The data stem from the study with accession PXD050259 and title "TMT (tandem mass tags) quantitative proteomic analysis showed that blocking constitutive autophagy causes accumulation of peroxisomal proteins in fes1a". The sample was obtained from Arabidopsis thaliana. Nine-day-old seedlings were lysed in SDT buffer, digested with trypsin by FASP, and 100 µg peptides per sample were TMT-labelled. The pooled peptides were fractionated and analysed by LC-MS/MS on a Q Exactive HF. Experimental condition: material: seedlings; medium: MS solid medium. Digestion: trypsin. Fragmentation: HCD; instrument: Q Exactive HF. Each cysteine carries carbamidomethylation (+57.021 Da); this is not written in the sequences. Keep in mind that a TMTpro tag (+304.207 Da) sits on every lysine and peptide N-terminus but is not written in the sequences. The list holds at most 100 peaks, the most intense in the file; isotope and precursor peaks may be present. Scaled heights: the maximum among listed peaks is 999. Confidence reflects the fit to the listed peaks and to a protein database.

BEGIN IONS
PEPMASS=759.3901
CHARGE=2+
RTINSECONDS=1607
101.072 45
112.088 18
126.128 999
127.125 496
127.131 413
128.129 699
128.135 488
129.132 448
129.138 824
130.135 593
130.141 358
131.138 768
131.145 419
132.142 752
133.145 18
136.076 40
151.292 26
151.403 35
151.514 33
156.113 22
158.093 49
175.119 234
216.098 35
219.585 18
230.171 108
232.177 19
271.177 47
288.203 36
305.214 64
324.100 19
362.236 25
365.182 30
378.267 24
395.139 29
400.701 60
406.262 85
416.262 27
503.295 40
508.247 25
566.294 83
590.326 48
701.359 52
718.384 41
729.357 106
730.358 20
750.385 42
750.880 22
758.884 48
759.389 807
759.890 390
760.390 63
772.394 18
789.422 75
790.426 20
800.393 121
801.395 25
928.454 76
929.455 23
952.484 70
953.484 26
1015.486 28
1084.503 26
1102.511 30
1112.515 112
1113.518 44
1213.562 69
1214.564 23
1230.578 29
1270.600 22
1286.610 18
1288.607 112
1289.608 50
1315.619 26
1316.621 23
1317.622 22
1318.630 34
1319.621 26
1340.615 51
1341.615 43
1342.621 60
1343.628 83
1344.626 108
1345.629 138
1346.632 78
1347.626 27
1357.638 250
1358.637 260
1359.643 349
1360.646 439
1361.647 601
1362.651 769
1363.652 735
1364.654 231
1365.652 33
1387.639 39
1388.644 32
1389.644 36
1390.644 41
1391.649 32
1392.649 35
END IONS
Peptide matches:
- TCYAQSSQIR (99%)
Chemical formula: C57[13C]7H105N17[15N]2O21S
Precursor error: +1.8 ppm
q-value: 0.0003
Neutral mass: 1516.766 Da
Interpreted peaks:
y_1: 175.12
y_2: 288.20
y_3: 416.26
y_4: 503.30
y_5: 590.33
y_6: 718.38
y_7: 789.42
y_8: 952.48
y_9: 1112.52
b_1: 406.26
b_2: 566.29
b_3: 729.36
b_4: 800.39
b_5: 928.45
b_6: 1015.49
b_7: 1102.51
b_8: 1230.58
y_1-NH3: 158.09
y_2-NH3: 271.18
y_7-NH3: 772.39
b_7-H2O: 1084.50
a_1: 378.27
a_3: 701.36
precursor-H2O(2+): 750.39
precursor(2+): 759.39
int(CYA): 395.14
Imm-Q: 101.07
Imm-R-NH3: 112.09
Imm-Y: 136.08
tag ion: 305.21
reporter: 126.13
reporter: 127.13
reporter: 127.13
reporter: 128.13
reporter: 128.14
reporter: 129.13
reporter: 129.14
reporter: 130.14
reporter: 130.14
reporter: 131.14
reporter: 131.15
reporter: 132.14
reporter: 133.15
b_3 isotope: 730.36
precursor-H2O(2+) isotope: 750.88
precursor(2+) isotope: 759.89
precursor(2+) 2nd isotope: 760.39
y_7 isotope: 790.43
b_4 isotope: 801.40
b_5 isotope: 929.46
y_8 isotope: 953.48
y_9 isotope: 1113.52